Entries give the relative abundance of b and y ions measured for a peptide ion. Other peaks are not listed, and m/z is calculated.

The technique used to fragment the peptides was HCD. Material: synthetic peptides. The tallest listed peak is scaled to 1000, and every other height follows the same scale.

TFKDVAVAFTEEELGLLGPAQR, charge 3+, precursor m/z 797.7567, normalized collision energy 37
```text
528.289  1000 = y5
811.478  600 = y8
471.267  491 = y4
641.373  452 = y6
175.119  306 = y1
924.562  193 = y9
832.456  188 = b8
761.419  174 = b7
249.123  165 = b2
754.457  157 = y7
662.351  140 = b6
1182.648  107 = y11
961.001  88 = b18++
```

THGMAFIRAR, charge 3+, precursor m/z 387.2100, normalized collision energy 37
```text
461.258  1000 = y8++
175.119  677 = y1
239.114  233 = b2
246.156  171 = y2
432.747  155 = y7++
367.227  112 = y6++
733.447  49 = y6
331.708  33 = y5++
515.341  32 = y4
662.410  29 = y5
296.135  23 = b3
```

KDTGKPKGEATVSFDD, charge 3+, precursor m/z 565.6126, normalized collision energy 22
```text
723.883  1000 = b14++
249.072  969 = y2
650.349  830 = b13++
606.833  801 = b12++
781.396  688 = b15++
134.045  424 = y1
396.140  200 = y3
557.299  159 = b11++
483.172  144 = y4
783.868  76 = y15++
530.293  43 = b5
244.129  34 = b2
471.256  33 = b9++
506.775  31 = b10++
582.241  23 = y5
726.354  21 = y14++
627.346  14 = b6
378.224  8 = b7++
345.177  8 = b3
173.092  6 = b3++
402.198  5 = b4
```

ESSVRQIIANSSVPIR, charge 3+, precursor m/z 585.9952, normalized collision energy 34
```text
772.431  1000 = y7
385.256  920 = y3
843.468  920 = y8
800.426  675 = b7
658.388  604 = y6
571.356  595 = y5
687.342  376 = b6
484.324  317 = y4
386.719  309 = y7++
913.510  281 = b8
175.119  248 = y1
770.452  244 = y14++
956.552  223 = y9
984.547  213 = b9
559.283  92 = b5
400.717  91 = b7++
193.132  89 = y3++
813.968  77 = y15++
344.175  68 = b6++
217.082  54 = b2
677.402  54 = y12++
1098.590  48 = b10
726.936  43 = y13++
288.203  42 = y2
457.259  31 = b8++
593.315  25 = b11++
492.777  19 = b9++
242.666  18 = y4++
1272.654  17 = b12
422.238  11 = y8++
```